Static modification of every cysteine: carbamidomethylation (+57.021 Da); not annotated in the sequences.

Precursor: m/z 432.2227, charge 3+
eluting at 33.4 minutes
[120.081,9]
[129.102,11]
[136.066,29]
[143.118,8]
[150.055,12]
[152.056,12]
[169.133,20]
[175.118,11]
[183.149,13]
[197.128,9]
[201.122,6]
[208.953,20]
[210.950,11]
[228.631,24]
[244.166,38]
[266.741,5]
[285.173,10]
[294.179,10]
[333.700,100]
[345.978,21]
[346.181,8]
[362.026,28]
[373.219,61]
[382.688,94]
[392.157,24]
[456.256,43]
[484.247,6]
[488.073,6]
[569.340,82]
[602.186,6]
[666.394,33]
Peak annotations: 175.118: y1 +R, 373.219: y3 +PT, 569.340: y5 +PV, 285.173: y5++, 666.394: y6 +P, 333.700: y6++, 129.102: b2++ +KK, 294.179: PPV internal
Top candidate: KKY[Phospho]EPPVPTR (high, 99%)
PTMs: phosphorylation on Y3 | Calculated mass: 1293.6482 Da | Precursor mass error: -1.5 ppm | Matched intensity: 41% | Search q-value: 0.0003 | Organism: Homo sapiens | Precursor neutral mass: 1293.646 Da

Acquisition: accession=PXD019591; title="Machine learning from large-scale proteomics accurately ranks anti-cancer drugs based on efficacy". Source organism: Homo sapiens. Recorded for this sample: material: cancer cell line. Digestion protease: trypsin. Mass spectrometer used: Q Exactive Plus.